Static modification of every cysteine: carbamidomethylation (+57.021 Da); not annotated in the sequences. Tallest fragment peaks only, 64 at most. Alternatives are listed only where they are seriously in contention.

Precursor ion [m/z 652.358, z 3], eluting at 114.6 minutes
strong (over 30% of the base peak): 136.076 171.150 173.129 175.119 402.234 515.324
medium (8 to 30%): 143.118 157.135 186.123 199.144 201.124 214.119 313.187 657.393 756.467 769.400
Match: VVNVWDAVSASAVAALPGTK
Reliability: 90%
Backbone bonds with an ion: 6 of 19
Residues whose order the peaks leave open: V4-A12, P17-K20
What each peak is: a2 = 171.15 | int VN-CO = 186.12 | b2 = 199.14 | int VN = 214.12 | b3 = 313.19 | y4 = 402.23 | y5 = 515.32 | y7 = 657.39 | y8 = 756.47

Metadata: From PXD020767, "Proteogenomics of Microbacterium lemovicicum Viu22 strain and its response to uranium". Species of origin: Microbacterium sp. LEw-1055. The protease used was trypsin. MS instrument: Q Exactive HF.